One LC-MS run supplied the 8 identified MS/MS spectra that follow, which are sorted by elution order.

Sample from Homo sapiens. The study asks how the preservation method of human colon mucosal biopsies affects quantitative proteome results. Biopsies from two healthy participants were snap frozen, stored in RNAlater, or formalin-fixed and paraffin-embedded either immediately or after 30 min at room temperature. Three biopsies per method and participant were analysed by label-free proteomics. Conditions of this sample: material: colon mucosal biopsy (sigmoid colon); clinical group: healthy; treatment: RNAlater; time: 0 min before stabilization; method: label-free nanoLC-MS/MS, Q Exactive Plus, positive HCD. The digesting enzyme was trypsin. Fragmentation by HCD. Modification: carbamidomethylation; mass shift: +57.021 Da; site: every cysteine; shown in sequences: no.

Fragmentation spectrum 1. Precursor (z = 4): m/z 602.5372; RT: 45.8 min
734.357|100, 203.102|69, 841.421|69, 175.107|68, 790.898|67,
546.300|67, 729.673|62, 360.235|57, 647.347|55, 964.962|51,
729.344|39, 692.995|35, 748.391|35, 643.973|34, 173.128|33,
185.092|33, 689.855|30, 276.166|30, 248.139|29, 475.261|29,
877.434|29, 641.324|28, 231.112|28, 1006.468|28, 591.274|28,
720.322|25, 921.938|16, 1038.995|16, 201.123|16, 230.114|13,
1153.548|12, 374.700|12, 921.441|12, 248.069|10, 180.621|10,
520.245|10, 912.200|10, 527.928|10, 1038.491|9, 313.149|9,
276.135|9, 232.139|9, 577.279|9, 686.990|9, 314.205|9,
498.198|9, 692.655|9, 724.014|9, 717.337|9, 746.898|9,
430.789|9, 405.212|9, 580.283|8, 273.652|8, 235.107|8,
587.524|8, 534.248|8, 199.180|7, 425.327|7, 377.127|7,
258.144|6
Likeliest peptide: TTQFSCTLGEKFEETTADGRK via the M+1 peak
Certainty: 0.90
Identified fragments: 734.357 [y13^2], 203.102 [b2], 841.421 [y15^2], 175.107 [a2], 790.898 [y14^2], 546.300 [y5], 360.235 [y3], 647.347 [y6], 964.962 [y17^2], 692.995 [y18^3 M+1], 748.391 [y7], 185.092 [b2-H2O], 248.139 [internal QF-CO], 475.261 [y4], 877.434 [y8], 641.324 [y11^2], 1006.468 [y9], 921.938 [y16^2 M+1], 1038.995 [y18^2 M+1], 230.114 [internal TQ], 1153.548 [y10], 374.700 [y7^2], 921.441 [y16^2], 248.069 [internal SC], 180.621 [y3^2], 1038.491 [y18^2], 313.149 [b3-H2O], 276.135 [internal QF], 577.279 [y10^2], 692.655 [y18^3], 405.212 [internal EKF], 273.652 [y5^2], 235.107 [internal FS], 258.144 [internal EK]

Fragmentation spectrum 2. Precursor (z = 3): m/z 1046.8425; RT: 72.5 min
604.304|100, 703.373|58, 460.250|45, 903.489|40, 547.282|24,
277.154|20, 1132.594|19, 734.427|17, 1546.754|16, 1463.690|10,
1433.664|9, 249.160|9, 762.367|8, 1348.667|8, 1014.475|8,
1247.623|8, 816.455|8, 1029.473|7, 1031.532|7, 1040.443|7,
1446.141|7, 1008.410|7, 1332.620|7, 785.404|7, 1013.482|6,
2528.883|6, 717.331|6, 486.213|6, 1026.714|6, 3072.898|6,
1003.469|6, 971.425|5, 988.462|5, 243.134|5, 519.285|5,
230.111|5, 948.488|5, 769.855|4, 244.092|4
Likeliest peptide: IYLEENPEKSETIQDTDTQSLVGSPSTR via the M+1 peak
Certainty: 0.90
Identified fragments: 604.304 [y6], 703.373 [y7], 460.250 [y4], 903.489 [y9], 547.282 [y5], 277.154 [b2], 1132.594 [y11], 1546.754 [b13], 1463.690 [y14], 1433.664 [b12], 249.160 [a2], 762.367 [b6], 1348.667 [y13], 1247.623 [y12], 816.455 [y8], 1031.532 [y10], 1332.620 [b11], 717.331 [b12^2], 1003.469 [b17^2], 971.425 [b8-NH3], 988.462 [b8], 243.134 [internal LE], 519.285 [b4], 230.111 [internal TQ], 244.092 [internal EN]

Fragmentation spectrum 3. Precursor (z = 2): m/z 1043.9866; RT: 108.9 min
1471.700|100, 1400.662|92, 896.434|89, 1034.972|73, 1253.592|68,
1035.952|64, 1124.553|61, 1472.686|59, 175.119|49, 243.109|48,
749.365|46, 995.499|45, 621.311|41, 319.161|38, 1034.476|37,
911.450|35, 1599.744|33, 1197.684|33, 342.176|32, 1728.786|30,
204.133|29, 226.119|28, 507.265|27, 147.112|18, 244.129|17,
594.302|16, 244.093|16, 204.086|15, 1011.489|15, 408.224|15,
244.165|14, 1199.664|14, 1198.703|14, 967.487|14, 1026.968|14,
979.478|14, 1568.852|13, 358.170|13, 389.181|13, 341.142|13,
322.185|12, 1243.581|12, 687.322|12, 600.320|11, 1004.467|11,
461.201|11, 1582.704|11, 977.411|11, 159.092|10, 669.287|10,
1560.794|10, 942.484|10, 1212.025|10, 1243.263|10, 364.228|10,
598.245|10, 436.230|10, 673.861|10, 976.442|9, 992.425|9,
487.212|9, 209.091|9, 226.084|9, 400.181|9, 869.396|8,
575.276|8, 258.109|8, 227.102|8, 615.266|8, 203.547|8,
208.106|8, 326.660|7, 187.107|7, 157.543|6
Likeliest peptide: DKNEQAFEEVFQNANFR via the M+1 peak
Certainty: 0.90
Identified fragments: 1471.700 [y12], 1400.662 [y11], 896.434 [y7], 1034.972 [precursor-NH3^2], 1253.592 [y10], 1124.553 [y9], 175.119 [y1], 243.109 [internal QN], 749.365 [y6], 995.499 [y8], 621.311 [y5], 1034.476 [precursor-H2O^2], 1599.744 [y13], 1728.786 [y14], 226.119 [b2-H2O], 507.265 [y4], 244.129 [b2], 244.093 [internal NE], 358.170 [b3], 341.142 [b3-NH3], 322.185 [y2], 1582.704 [y13-NH3], 669.287 [b6-NH3], 598.245 [b5-NH3], 436.230 [y3], 487.212 [b4], 226.084 [internal NE-H2O], 258.109 [internal EQ], 227.102 [b2-NH3], 615.266 [b5]

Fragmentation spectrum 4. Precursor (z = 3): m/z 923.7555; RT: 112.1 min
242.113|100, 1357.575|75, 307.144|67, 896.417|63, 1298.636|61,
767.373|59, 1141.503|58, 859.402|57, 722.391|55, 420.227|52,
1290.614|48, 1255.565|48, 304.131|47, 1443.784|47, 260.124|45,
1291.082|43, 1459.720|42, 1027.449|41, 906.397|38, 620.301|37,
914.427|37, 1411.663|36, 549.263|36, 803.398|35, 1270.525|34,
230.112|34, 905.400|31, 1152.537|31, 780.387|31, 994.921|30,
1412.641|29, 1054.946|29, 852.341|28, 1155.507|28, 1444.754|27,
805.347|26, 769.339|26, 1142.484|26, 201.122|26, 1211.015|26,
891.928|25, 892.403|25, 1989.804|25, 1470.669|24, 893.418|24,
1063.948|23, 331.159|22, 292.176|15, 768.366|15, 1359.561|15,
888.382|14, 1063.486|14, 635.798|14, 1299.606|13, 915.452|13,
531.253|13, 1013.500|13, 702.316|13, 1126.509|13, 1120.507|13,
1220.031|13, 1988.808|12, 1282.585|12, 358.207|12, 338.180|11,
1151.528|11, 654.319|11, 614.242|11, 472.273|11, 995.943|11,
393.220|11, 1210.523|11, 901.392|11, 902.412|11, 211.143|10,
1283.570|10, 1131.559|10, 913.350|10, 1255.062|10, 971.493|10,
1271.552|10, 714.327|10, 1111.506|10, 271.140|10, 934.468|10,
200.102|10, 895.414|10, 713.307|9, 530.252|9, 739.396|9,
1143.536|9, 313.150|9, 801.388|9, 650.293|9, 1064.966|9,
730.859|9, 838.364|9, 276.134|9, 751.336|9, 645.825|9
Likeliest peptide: TSAAQAIHPGCGFLSENMEFAELCK via the M+1 peak
Certainty: 0.90
Identified fragments: 242.113 [b3-H2O], 1357.575 [y11], 307.144 [y2], 896.417 [y7], 767.373 [y6], 1141.503 [y9], 420.227 [y3], 1255.565 [y22^2 M+1], 260.124 [b3], 1027.449 [y8], 620.301 [y5], 1411.663 [b14], 549.263 [y4], 1270.525 [y10], 230.112 [internal SAA], 1152.537 [b12 M+1], 780.387 [b8], 994.921 [y17^2], 1054.946 [y18-NH3^2], 1155.507 [y20^2], 1211.015 [y21-NH3^2], 1989.804 [y17 M+1], 1470.669 [y12], 331.159 [b4], 531.253 [y4-H2O], 1988.808 [y17], 1151.528 [b12], 1210.523 [y21-H2O^2], 1255.062 [y22^2], 1111.506 [y19-NH3^2], 271.140 [internal AAQ], 934.468 [b10], 530.252 [b6], 313.150 [b4-H2O]

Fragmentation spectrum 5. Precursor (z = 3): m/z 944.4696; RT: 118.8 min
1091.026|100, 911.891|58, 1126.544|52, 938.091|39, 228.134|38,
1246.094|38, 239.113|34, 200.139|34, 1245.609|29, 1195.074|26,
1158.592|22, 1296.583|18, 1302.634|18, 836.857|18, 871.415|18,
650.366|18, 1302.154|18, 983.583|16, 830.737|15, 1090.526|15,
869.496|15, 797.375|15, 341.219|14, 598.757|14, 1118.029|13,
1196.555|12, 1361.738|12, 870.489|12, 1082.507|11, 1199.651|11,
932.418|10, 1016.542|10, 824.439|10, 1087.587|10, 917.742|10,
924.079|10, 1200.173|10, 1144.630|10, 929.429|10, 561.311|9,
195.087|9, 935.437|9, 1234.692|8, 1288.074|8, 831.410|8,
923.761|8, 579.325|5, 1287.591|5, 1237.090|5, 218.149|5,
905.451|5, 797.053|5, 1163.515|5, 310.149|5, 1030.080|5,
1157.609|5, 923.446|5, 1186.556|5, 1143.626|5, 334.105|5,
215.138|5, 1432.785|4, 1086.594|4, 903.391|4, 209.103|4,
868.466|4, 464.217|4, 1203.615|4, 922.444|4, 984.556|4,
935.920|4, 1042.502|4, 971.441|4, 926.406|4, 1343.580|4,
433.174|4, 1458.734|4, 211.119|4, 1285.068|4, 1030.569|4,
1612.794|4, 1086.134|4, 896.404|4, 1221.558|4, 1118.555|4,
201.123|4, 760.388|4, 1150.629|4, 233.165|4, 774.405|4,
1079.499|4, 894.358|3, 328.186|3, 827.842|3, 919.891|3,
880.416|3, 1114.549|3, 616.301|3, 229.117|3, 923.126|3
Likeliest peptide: NIITHAPNLDNIELYWNSYNNRR via the M+1 peak
Certainty: 0.90
Identified fragments: 1091.026 [y17^2], 1126.544 [y18^2], 228.134 [b2], 200.139 [a2], 1245.609 [y20^2], 1195.074 [y19^2], 871.415 [y13^2], 650.366 [b6], 1302.154 [y21^2], 830.737 [y20^3], 341.219 [b3], 1118.029 [y18-NH3^2], 1082.507 [y17-NH3^2], 561.311 [b5-H2O], 579.325 [b5], 1237.090 [y20-NH3^2], 310.149 [internal THA], 923.446 [y7], 1186.556 [y19-NH3^2], 1203.615 [b11], 1042.502 [y16^2]

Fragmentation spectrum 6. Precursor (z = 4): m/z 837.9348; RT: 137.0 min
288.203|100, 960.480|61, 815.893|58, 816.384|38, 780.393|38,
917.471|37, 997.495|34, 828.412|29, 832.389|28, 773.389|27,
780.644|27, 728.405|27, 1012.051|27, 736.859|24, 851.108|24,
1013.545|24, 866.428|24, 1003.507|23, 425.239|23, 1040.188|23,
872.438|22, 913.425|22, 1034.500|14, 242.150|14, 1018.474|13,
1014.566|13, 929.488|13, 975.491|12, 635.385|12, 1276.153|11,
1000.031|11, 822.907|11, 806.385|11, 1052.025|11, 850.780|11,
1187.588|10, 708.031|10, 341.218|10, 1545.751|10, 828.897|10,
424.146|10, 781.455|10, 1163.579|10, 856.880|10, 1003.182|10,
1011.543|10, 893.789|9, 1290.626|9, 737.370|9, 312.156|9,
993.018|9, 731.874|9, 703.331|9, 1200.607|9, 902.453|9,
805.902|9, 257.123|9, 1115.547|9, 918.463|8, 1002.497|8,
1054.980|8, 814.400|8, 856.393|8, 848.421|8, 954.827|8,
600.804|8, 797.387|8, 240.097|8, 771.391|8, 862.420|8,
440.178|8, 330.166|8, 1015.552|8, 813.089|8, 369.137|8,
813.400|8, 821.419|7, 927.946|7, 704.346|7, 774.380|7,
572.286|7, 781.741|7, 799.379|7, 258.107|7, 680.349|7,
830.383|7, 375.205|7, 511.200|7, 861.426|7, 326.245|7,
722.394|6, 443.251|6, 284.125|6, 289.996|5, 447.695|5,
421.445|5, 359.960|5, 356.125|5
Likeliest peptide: VLQQEAEIDSIHQLVVGATENIKEGNEDIR via the M+1 peak
Certainty: 0.90
Identified fragments: 288.203 [y2], 960.480 [y8], 780.393 [b7-H2O], 917.471 [y25^3], 832.389 [y7], 773.389 [y14^2], 851.108 [y23^3 M+1], 872.438 [y16^2], 822.907 [y15^2], 850.780 [y23^3], 1187.588 [y10], 708.031 [y19^3], 341.218 [b3], 1545.751 [y14], 1003.182 [y27^3], 893.789 [y24^3], 737.370 [b13-H2O^2], 993.018 [y18^2], 703.331 [y6], 814.400 [y15-NH3^2], 813.089 [y22^3]

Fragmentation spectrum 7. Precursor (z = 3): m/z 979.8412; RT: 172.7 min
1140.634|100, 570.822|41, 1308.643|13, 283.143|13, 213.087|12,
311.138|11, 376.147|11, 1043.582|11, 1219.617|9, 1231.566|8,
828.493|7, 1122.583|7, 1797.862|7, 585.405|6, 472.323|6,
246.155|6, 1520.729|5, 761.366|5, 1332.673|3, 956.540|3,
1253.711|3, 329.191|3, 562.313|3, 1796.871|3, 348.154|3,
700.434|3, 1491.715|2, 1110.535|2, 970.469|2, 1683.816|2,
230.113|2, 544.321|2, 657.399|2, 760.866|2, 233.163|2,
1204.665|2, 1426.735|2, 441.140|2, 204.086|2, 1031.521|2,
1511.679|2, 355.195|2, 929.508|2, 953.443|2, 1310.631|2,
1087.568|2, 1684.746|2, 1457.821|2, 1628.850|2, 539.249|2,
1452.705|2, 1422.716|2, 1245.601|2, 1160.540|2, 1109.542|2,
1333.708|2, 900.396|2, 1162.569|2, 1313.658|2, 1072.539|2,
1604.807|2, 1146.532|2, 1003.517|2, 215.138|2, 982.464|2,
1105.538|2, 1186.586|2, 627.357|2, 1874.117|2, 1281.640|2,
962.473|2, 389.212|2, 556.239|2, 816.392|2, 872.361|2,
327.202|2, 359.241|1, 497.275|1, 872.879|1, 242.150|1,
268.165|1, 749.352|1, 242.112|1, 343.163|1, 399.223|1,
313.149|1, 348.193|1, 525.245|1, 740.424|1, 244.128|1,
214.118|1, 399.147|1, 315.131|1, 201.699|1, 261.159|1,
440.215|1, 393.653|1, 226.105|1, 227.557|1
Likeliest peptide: YFLDNLDKLGEPDYIPSQQDILLAR via the M+1 peak
Certainty: 0.90
Identified fragments: 1140.634 [y10], 570.822 [y10^2], 1308.643 [b11], 283.143 [a2], 213.087 [internal PD], 311.138 [b2], 376.147 [internal PDY], 1043.582 [y9], 828.493 [y7], 1122.583 [b9], 1797.862 [b15 M+1], 585.405 [y5], 472.323 [y4], 246.155 [y2], 1520.729 [b13], 761.366 [b13^2 M+1], 956.540 [y8], 1253.711 [y11], 562.313 [y10-NH3^2], 1796.871 [b15], 700.434 [y6], 1110.535 [b19-NH3^2], 760.866 [b13^2], 233.163 [internal FL-CO], 1628.850 [y14], 539.249 [b4], 1162.569 [b10-NH3], 982.464 [b17-NH3^2], 627.357 [y11^2], 359.241 [y3], 749.352 [b6-NH3], 343.163 [internal LDN], 313.149 [internal PSQ], 244.128 [internal DK], 399.147 [internal GEPD], 261.159 [internal FL]

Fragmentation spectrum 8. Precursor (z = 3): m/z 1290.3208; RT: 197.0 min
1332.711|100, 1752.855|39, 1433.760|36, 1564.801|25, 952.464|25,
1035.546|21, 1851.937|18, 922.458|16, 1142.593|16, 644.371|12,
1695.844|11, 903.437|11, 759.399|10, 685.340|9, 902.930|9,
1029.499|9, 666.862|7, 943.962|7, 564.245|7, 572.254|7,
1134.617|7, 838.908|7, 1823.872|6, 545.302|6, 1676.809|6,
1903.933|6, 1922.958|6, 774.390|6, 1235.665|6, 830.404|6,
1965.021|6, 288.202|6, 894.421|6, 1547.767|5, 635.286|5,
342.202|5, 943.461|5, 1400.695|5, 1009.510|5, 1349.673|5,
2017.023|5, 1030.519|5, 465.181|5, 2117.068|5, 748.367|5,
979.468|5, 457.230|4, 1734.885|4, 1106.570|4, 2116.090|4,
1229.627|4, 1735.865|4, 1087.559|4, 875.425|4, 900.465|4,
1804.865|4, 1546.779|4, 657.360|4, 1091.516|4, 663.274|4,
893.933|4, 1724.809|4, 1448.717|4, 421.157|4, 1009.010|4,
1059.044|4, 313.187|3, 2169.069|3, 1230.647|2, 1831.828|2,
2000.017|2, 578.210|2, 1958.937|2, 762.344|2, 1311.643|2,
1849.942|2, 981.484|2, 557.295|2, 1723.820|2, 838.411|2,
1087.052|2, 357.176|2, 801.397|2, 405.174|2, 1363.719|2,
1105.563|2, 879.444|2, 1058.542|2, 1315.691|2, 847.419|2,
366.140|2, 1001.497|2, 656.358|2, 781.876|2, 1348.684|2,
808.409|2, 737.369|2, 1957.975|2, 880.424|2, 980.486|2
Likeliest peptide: DLIDDLKSELSGNFEQVIVGMMTPTVLYDVQELR via the M+1 peak
Certainty: 0.90
Identified fragments: 1332.711 [y11], 1752.855 [y15], 1433.760 [y12], 1564.801 [y13], 952.464 [b17^2], 1035.546 [y8], 1851.937 [y16], 922.458 [y7], 1142.593 [b10], 644.371 [y5], 1695.844 [y14], 903.437 [b16^2 M+1], 759.399 [y6], 685.340 [b6], 902.930 [b16^2], 1029.499 [b9], 666.862 [y11^2], 943.962 [b17-NH3^2], 572.254 [b5], 1134.617 [y9], 838.908 [b15^2], 545.302 [y4], 1676.809 [b15], 1903.933 [b17], 774.390 [b14^2], 1235.665 [y10], 1965.021 [y17], 288.202 [y2], 894.421 [b16-NH3^2], 1547.767 [b14], 342.202 [b3], 943.461 [b17-H2O^2], 1400.695 [b13], 1009.510 [b18^2 M+1], 2017.023 [b18], 457.230 [b4], 2116.090 [b19], 1229.627 [b11], 1087.559 [y19-H2O^2], 900.465 [b8], 1804.865 [b16], 1546.779 [y13-H2O], 893.933 [b16-H2O^2], 421.157 [internal GMMT], 1009.010 [b18^2], 1059.044 [b19^2 M+1], 1311.643 [y23-NH3^2], 1087.052 [b20^2], 357.176 [internal EQV], 405.174 [internal FEQ], 1058.542 [b19^2], 1315.691 [y11-NH3]